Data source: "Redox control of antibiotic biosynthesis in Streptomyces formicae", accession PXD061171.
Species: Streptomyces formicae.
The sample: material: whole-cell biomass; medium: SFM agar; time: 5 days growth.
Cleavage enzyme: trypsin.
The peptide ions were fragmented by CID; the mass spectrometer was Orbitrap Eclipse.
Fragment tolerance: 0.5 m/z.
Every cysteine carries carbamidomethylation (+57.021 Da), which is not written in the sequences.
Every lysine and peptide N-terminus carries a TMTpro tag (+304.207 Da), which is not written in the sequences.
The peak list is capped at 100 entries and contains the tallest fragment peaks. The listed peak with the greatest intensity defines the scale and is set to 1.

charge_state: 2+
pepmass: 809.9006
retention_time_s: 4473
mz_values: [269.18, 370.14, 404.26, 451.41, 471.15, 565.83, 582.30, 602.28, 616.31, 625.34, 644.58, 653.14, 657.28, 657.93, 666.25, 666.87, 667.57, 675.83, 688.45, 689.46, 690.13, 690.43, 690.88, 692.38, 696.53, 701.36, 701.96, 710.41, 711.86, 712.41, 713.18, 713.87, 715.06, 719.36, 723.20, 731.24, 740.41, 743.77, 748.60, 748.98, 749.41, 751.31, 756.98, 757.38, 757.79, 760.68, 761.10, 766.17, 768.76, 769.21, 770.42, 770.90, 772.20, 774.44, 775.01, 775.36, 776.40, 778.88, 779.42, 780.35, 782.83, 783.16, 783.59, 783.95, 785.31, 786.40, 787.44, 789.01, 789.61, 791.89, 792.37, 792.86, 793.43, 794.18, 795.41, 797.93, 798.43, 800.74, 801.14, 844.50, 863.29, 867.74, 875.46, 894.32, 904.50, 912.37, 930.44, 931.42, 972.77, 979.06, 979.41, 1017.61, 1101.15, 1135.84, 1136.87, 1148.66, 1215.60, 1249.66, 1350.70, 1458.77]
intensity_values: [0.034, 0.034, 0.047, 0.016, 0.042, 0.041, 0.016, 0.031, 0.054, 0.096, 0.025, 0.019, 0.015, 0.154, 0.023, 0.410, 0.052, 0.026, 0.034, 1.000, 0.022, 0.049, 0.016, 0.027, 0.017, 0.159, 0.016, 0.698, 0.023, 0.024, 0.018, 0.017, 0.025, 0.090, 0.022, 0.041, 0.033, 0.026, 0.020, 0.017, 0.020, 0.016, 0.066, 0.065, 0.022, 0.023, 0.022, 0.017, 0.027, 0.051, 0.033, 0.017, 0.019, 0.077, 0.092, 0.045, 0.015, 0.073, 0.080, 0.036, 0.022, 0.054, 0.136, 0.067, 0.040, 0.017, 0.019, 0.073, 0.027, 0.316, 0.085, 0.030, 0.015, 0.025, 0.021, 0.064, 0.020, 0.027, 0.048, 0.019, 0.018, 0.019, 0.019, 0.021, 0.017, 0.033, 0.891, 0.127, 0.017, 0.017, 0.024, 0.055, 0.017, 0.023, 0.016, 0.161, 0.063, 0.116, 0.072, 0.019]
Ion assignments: y2+ 269.18; y3+ 370.14; y4+ 471.15; y5+ 602.28; y9+ 930.44; y12+ 1215.60; b1+ 404.26; b4+ 689.46; b8+ 1017.61; b9+ 1148.66; b10+ 1249.66; b11+ 1350.70; y9-H2O+ 912.37; y9+ isotope 931.42
Shortlist:
- VDGLPGSSMTTSY, probability 99%
Theoretical neutral mass: 1617.7881 Da
Taxon: Streptomyces formicae
Observed mass: 1617.787 Da